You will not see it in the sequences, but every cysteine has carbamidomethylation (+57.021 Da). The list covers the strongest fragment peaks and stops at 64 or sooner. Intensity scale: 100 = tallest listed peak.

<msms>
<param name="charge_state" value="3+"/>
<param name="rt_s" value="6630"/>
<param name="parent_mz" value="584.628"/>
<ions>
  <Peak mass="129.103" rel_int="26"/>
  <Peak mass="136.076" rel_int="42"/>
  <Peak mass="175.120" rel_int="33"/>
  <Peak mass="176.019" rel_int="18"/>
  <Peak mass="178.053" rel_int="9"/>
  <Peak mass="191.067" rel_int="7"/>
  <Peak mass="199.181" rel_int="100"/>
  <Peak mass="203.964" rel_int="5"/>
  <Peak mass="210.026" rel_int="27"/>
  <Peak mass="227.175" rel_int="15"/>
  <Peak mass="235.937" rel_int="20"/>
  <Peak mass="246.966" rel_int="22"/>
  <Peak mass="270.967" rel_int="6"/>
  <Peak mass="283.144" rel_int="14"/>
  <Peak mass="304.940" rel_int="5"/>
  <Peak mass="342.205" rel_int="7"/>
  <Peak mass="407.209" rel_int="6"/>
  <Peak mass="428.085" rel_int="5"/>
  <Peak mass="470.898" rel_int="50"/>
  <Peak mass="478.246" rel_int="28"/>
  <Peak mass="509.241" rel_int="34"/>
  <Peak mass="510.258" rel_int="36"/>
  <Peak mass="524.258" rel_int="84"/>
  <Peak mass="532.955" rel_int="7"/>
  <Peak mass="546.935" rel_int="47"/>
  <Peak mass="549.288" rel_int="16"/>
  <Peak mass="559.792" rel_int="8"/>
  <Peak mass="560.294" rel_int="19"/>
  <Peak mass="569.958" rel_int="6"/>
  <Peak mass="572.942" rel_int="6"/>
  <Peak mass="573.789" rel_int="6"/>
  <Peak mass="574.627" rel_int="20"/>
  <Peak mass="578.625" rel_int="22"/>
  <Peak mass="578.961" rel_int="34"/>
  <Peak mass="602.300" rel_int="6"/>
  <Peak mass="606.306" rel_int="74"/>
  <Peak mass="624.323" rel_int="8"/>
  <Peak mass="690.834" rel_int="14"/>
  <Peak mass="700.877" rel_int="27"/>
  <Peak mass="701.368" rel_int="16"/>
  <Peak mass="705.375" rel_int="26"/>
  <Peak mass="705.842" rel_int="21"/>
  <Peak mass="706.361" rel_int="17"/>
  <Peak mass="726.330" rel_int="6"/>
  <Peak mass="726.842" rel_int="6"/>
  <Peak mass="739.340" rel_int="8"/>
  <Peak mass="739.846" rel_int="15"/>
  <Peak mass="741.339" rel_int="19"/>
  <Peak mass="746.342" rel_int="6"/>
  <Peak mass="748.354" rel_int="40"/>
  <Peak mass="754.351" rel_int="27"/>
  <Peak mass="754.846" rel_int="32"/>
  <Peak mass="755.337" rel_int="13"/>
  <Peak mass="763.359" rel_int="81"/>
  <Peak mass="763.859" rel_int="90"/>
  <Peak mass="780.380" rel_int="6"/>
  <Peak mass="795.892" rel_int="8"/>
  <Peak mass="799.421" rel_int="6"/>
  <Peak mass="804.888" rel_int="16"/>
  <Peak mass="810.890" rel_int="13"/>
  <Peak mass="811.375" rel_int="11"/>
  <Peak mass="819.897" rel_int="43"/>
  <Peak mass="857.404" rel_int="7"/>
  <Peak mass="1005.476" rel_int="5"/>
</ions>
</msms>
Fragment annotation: 175.120 [y1] | 407.209 [y3] | 478.246 [y4] | 549.288 [y5] | 606.306 [y6] | 705.375 [y7] | 705.842 [y14++] | 470.898 [y14+++] | 763.359 [y15++] | 509.241 [y15+++] | 819.897 [y16++] | 546.935 [y16+++] | 227.175 [b2] | 342.205 [b3] | 754.351 [y15-H2O++] | 754.846 [y15-NH3++] | 810.890 [y16-H2O++] | 199.181 [a2] | 578.625 [precursor-H2O+++] | 578.961 [precursor-NH3+++] | 763.859 [y15++ iso1]
Likeliest peptide: LLDAVLASPEVGAAMTR, carrying a calcium ion in place of two protons (+37.947 Da) at an undetermined site
Confidence: 0.90
Measured neutral mass: 1750.862 Da

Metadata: The enzyme used for digestion was trypsin. Mass spectrometer used: Q Exactive.